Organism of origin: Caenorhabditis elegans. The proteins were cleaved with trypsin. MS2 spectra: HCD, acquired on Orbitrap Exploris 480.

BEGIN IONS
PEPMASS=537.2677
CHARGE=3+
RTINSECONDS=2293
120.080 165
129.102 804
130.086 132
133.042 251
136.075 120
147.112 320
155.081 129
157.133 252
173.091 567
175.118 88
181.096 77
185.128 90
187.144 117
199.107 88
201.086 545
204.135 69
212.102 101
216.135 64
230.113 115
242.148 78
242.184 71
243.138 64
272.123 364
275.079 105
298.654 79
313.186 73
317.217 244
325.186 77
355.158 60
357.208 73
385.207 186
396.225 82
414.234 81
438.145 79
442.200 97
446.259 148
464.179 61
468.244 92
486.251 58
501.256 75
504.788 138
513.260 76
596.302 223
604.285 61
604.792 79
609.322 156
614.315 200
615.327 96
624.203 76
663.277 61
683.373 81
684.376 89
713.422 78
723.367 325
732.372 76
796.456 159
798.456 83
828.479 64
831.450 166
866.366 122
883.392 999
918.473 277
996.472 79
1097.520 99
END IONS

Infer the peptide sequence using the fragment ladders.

Precursor: m/z 537.2677; charge: 3+; neutral mass: 1608.781 Da.

The y series goes from the C-terminus, and its starting value is water plus a proton (19.018):
y1 147.112: +128.094 = K
y3 317.217: +170.105 = a gap consistent with A + V, or G + L/I
y4 446.259: +129.042 = E
y5 609.322: +163.063 = Y
y6 723.367: +114.045 = N
y7 883.392: +160.025 = C(+57.02)
y8 996.472: +113.080 = L/I
y9 1097.520: +101.048 = T
From the last y ion up to MH+: 512.27 = residues not identified by this step

b series, N-terminal residue first, counted from a proton (1.007):
b2 201.086: +200.079 = a gap consistent with A + E
b3 272.123: +71.037 = A
b4 385.207: +113.084 = L/I
b5 513.260: +128.053 = Q
b6 614.315: +101.055 = T

So far the sequence reads [200.079]ALQTLC(cam)NYE[170.105]K, with masses in place of the unread parts. Leu and Ile weigh the same, so both are written L.

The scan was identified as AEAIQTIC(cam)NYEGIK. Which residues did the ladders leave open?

200.079 Da is AE, whose residues add up to 200.080.
170.105 Da is GI, whose residues add up to 170.106.
The peptide's calculated mass is 1608.782 Da.

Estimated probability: 99%
Ion assignments:
y1-H2O 129.102
y1-NH3 130.086
C(cam) immonium 133.042
Y immonium 136.075
y1 147.112
int. AI-CO 157.133
a2 173.091
int. AI 185.128
b2 201.086
int. QT-H2O 212.102
int. QT 230.113
int. IQ 242.148
y2-H2O 242.184
b3 272.123
int. C(cam)N 275.079
int. AIQ 313.186
y3 317.217
b4 385.207
int. AIQT 414.234
int. C(cam)NY 438.145
y7++ 442.200
y4 446.259
b5 513.260
b6-H2O 596.302
y10-H2O++ 604.285
y10-H2O++ iso1 604.792
y5 609.322
b6 614.315
y6 723.367
y7-NH3 866.366
y7 883.392
y8 996.472
y9 1097.520